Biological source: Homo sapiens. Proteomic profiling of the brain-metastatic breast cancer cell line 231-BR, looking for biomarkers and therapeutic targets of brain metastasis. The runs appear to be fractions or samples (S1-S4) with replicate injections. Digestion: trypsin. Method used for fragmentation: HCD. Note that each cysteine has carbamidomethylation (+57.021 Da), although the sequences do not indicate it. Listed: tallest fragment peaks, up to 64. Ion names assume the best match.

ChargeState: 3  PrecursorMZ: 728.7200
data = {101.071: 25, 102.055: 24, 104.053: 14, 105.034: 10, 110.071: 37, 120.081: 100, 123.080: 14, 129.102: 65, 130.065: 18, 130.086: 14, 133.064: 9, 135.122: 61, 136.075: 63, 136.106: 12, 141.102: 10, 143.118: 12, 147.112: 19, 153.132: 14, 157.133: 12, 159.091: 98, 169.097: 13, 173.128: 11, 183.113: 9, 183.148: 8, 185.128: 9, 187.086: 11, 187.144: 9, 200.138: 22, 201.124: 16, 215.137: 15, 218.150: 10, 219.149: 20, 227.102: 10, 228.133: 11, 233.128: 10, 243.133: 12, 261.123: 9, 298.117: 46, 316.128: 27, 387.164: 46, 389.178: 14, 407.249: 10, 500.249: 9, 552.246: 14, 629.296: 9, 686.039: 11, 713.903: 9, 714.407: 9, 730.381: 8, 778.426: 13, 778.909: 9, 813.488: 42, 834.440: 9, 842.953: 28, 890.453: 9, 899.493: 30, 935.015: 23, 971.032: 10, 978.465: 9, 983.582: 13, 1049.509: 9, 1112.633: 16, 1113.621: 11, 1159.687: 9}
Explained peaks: 147.112 [y1 +K]; 813.488 [y7]; 407.249 [y7^2+]; 983.582 [y9 +GL]; 1112.633 [y10 +E]; 713.903 [y12^2+ +WK]; 778.426 [y13^2+ +E]; 842.953 [y14^2+ +E]; 899.493 [y15^2+ +L]; 935.015 [y16^2+ +A]; 316.128 [b2 +[+42.0106]-SW]; 387.164 [b3 +A]; 500.249 [b4 +L]; 629.296 [b5 +E]; 129.102 [y1-18]; 130.086 [y1-17]; 834.440 [y14-17^2+]; 298.117 [b2-18]; 102.055 [a1]; 101.071 [imm. Q]; 159.091 [imm. W]; 714.407 [y12^2+ isotope]
Candidate sequences:
1. [+42.0106]-SWALEEWKEGLPTRALQK (99%)
Mods: acetylation on the N-terminus
Elemental formula: C100H154N26O29
Theoretical neutral mass: 2183.1375 Da
Explained intensity: 45%
Bonds covered: 9 of 17
Neutral mass: 2183.138 Da
Order not fixed by the main ion series: S1-W2, W7-K8, G10-L11, P12-Q17